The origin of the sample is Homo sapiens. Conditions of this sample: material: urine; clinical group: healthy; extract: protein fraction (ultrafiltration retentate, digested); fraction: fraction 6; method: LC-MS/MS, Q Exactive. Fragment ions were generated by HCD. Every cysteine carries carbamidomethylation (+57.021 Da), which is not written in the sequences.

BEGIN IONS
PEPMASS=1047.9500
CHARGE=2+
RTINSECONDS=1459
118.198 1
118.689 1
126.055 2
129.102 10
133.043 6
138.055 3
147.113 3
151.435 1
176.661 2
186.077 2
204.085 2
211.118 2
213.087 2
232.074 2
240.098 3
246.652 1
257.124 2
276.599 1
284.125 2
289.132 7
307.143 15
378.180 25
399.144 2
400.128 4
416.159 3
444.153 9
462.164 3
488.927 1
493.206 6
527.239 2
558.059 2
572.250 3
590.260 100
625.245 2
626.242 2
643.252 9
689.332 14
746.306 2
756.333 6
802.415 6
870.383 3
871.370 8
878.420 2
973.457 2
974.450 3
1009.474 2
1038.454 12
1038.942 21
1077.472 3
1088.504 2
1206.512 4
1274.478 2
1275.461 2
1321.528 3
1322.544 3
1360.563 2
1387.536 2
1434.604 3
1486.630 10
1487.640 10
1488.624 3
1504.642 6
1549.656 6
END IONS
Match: QQCKDIDECDIVPDACK at M+1 (prob. 0.90)
Modified residues: only the fixed ones | Elemental formula: C83H136N24O33S3 | Intensity explained: 85% | Source protein: EGF-containing fibulin-like extracellular matrix protein 1 (EFEMP1, Q12805)
Explained peaks: y1 147.113, y2 307.143, y3 378.180, y4 493.206, y5 590.260, y6 689.332, y7 802.415, y9 1077.472, y10 1206.512, y11 1321.528, y13 1549.656, b2 257.124, b12 1504.642, y1-H2O 129.102, y2-H2O 289.132, y5-H2O 572.250, b2-NH3 240.098, b3-H2O 399.144, b3-NH3 400.128, b4-H2O 527.239, b5-NH3 643.252, b6-NH3 756.333, b7-H2O 870.383, b7-NH3 871.370, b10-H2O 1274.478, b10-NH3 1275.461, b12-H2O 1486.630, p-H2O++ 1038.454, p-NH3++ 1038.942, PD internal 213.087, AC internal 232.074, PDA internal 284.125, PDAC internal 444.153, imm(C(cam)) 133.043, b12-H2O isotope 1487.640